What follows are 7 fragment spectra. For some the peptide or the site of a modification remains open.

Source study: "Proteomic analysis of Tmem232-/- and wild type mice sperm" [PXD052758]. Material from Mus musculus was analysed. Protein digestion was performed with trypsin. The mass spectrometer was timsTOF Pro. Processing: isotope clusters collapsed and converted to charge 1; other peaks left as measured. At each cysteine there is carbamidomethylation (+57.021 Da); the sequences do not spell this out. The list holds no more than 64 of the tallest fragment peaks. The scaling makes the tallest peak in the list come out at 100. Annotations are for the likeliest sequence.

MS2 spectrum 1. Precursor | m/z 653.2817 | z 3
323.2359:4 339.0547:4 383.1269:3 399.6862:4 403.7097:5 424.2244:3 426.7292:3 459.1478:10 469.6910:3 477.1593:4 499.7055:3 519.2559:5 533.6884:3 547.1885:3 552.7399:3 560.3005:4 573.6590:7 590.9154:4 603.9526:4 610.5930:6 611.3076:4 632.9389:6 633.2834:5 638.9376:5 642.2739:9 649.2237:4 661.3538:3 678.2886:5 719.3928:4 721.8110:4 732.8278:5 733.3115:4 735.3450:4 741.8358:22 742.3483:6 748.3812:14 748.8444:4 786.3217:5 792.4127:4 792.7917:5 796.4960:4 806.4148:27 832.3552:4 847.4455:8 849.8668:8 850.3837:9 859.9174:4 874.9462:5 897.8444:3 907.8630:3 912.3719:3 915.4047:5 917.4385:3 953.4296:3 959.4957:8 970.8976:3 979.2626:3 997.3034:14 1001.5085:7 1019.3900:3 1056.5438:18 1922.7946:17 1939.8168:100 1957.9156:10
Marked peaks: 560.3005 is y5, 748.3812 is y7 +TS, 847.4455 is y8 +V, 424.2244 is y8^2+, 741.8358 is y13^2+, 849.8668 is y15^2+ +SE, 610.5930 is y16^3+ +M, 732.8278 is y13-H2O^2+, 733.3115 is y13-NH3^2+, 459.1478 is b4-NH3
Match: QMSEPEEELVTSTTPNK and a calcium ion in place of two protons (+37.947 Da), position not fixed by the fragments
Assignment confidence: 0.40

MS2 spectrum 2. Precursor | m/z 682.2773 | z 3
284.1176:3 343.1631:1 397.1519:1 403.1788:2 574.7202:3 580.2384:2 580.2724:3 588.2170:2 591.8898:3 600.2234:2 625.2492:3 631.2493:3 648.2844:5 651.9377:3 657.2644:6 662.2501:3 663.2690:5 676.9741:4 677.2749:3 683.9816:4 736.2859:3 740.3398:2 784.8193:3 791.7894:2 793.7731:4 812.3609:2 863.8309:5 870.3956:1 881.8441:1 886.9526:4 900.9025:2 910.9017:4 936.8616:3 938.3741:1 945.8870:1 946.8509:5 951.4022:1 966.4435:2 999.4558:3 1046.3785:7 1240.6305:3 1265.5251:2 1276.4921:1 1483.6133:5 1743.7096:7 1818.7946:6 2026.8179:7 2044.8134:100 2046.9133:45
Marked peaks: 870.3956 is y8, 999.4558 is y9 +E, 1265.5251 is y11 +LD(+37.95), 1483.6133 is y13 +AF, 945.8870 is y16^2+ +EYD, 1046.3785 is b9, 1743.7096 is y15-H2O, 936.8616 is y16-H2O^2+
Match: GPEYDAFLDEFMEAASSK with a calcium ion in place of two protons (+37.947 Da) (unlocalised)
Assignment confidence: 0.40

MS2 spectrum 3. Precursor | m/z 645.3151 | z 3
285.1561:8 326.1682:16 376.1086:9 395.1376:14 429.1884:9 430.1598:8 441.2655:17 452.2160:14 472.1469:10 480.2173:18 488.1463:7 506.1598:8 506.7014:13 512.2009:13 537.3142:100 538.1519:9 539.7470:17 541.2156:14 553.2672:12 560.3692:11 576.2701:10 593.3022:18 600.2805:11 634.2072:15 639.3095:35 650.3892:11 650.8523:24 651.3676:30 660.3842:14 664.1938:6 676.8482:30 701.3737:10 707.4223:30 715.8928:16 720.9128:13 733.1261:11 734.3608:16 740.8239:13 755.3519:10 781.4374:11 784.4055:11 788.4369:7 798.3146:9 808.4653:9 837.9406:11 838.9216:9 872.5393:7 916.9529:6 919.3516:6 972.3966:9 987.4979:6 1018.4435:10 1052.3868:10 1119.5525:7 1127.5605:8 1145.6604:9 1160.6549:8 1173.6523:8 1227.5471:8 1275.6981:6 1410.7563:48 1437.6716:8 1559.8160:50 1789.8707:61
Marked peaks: 660.3842 is y6, 872.5393 is y8 +VI, 650.8523 is y11^2+ +YQH, 1559.8160 is y13 +MQ, 837.9406 is y14^2+ +D, 1789.8707 is y15 +N(+0.98), 506.1598 is b5, 634.2072 is b6 +Q, 1410.7563 is y12-H2O, 488.1463 is b5-H2O, 639.3095 is precursor-H2O^3+, 429.1884 is YQH internal
Match: GSN(+0.98)DMQYQHVIETLIGK
Assignment confidence: 0.60

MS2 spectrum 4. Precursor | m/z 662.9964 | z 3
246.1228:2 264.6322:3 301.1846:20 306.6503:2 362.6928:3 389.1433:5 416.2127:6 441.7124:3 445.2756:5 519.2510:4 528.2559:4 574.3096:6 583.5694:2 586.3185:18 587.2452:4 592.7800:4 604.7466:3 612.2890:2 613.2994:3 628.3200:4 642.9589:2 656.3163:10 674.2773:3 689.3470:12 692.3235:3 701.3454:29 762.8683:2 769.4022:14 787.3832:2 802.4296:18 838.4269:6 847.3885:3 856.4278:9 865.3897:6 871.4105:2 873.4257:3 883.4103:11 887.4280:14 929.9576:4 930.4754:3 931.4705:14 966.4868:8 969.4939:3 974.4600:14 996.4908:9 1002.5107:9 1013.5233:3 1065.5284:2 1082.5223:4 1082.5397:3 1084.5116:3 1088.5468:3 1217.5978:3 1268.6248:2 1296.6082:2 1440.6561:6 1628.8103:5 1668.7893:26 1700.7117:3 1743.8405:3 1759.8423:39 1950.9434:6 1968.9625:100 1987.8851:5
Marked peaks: 445.2756 is y4, 689.3470 is y6 +DE, 802.4296 is y7 +L, 931.4705 is y8 +E, 1002.5107 is y9 +A, 1217.5978 is y11 +SQ, 528.2559 is b4, 264.6322 is b4^2+, 656.3163 is b5 +Q, 769.4022 is b6 +L, 856.4278 is b7 +S, 592.7800 is b10^2+ +QAE, 838.4269 is b7-H2O, 966.4868 is b8-H2O, 628.3200 is a5
Match: LHYNQLSQAELDELANK picked at isotope +1
Assignment confidence: 0.90

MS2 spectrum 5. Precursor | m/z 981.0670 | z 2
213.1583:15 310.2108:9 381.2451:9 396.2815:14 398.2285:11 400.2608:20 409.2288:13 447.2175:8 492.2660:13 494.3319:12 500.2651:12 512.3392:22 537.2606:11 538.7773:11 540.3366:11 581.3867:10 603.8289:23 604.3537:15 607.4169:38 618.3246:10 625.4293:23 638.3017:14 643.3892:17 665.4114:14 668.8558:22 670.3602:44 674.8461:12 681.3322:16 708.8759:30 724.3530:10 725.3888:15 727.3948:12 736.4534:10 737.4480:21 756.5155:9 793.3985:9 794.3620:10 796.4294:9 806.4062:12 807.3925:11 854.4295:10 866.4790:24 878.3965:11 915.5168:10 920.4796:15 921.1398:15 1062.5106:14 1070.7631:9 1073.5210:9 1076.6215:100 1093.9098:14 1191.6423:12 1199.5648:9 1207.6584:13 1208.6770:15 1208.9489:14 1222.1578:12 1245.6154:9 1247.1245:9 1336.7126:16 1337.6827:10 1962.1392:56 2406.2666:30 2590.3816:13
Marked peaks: 670.3602 is y6, 866.4790 is y8 +PV, 1076.6215 is y10 +PL, 1207.6584 is y11 +M, 1336.7126 is y12 +E, 668.8558 is y12^2+, 725.3888 is y13^2+ +L, 512.3392 is b5, 625.4293 is b6 +L, 915.5168 is y17-H2O^2+, 310.2108 is b3-H2O, 381.2451 is b4-H2O, 494.3319 is b5-H2O, 607.4169 is b6-H2O, 736.4534 is b7-H2O
Match: ITIALLEMPLPVTHSAVR
Assignment confidence: 0.90

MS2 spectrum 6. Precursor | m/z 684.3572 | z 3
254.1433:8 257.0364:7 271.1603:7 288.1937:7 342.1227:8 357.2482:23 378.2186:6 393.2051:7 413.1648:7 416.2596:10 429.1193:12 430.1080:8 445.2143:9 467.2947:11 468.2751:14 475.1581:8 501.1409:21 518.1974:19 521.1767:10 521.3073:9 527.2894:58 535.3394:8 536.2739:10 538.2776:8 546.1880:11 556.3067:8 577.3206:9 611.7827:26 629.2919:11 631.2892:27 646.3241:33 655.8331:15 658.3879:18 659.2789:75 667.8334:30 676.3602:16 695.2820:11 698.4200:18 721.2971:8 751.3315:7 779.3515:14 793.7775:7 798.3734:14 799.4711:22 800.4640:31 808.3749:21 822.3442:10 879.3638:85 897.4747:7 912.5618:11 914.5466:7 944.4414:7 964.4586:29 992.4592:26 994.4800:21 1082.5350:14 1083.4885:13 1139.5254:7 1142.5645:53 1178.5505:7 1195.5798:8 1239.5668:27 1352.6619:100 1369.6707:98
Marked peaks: 357.2482 is y3 +PLK, 698.4200 is y7, 799.4711 is y8 +T, 912.5618 is y9 +L, 475.1581 is b6, 546.1880 is b7 +A, 659.2789 is b8 +L, 822.3442 is b9 +Y, 879.3638 is b10 +G, 992.4592 is b11 +L, 1139.5254 is b12 +F, 467.2947 is y4-H2O, 468.2751 is y4-NH3, 521.3073 is y10-H2O^2+, 631.2892 is a8, 964.4586 is a11
Match: M(+15.99)GGS(-18.01)SGALYGLFLTAAAQPLK
Assignment confidence: 0.40
Other candidates: M(+15.99)GGSS(-18.01)GALYGLFLTAAAQPLK [0.40]

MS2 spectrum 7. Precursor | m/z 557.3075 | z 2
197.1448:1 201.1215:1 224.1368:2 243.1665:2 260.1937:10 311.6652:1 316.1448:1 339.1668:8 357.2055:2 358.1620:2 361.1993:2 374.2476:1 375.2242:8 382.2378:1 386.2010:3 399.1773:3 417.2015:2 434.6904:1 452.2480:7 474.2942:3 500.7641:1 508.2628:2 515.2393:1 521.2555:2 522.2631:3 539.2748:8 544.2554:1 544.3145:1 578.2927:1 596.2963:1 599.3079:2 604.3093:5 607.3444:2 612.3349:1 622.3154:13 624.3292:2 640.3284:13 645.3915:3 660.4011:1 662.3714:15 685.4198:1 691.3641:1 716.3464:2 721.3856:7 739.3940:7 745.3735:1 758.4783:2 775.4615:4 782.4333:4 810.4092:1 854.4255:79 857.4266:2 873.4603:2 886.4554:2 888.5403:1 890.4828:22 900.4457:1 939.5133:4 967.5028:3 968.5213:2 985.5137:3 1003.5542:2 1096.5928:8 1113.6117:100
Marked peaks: nothing assigned
Match: no peptide assigned